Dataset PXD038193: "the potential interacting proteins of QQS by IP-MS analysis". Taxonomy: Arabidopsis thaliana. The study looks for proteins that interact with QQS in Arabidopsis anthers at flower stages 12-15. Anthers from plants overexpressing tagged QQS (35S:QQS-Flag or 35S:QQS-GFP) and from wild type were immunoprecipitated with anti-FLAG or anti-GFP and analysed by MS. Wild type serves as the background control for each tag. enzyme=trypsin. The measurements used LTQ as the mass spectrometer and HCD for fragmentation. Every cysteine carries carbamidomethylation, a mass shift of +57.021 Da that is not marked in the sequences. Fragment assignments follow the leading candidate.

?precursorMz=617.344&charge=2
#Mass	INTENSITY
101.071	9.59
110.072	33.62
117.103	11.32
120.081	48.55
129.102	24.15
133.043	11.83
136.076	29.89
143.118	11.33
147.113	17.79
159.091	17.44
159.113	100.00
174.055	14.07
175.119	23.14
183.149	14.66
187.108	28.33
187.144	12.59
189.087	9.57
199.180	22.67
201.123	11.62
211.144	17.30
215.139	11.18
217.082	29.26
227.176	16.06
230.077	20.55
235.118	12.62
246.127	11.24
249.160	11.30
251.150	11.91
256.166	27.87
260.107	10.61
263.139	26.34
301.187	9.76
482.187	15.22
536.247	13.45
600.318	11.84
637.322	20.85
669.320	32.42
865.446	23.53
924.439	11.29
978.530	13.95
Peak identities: 256.166 = b3 | 129.102 = y1-H2O | 865.446 = y8 | 147.113 = y1 | 978.530 = y9 | 133.043 = imm(C(cam))
Proposed peptides: {"AAILSICALSSK": 0.65}